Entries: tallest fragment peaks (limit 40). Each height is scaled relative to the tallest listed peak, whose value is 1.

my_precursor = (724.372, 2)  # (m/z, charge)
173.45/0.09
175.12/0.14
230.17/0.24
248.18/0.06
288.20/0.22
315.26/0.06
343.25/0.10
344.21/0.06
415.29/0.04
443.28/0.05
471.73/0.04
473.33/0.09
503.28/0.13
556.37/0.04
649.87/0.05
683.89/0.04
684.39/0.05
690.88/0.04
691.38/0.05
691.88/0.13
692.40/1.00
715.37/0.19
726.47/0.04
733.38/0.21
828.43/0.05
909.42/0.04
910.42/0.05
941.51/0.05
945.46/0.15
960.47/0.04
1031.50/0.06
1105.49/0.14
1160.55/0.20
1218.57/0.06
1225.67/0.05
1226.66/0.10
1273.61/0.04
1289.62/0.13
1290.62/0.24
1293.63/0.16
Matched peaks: 175.12 (y(1)), 230.17 (tag ion), 288.20 (y(2)), 315.26 (a(1)), 343.25 (b(1)), 503.28 (b(2)), 715.37 (b(4)), 733.38 (y(7)), 945.46 (y(9)), 960.47 (b(7)), 1031.50 (b(8)), 1105.49 (y(10)), 1160.55 (b(9))
Likeliest peptide: (+229.16)-LC(+57.02)PN(+0.98)STGAEIR [99%]
Mods: a TMT 6/10/11-plex tag on the N-terminus, carbamidomethylation on C2 and deamidation on N4
Calculated mass: 1446.7340 Da
Bond coverage: 7 of 10
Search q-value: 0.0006
Taxon: Homo sapiens
Neutral mass: 1446.729 Da
Order taken from the database: P3-N4, S5-G7

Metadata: Source species: Homo sapiens. Enzymatic digestion was performed using trypsin. How were the spectra acquired? On Orbitrap Fusion, using HCD.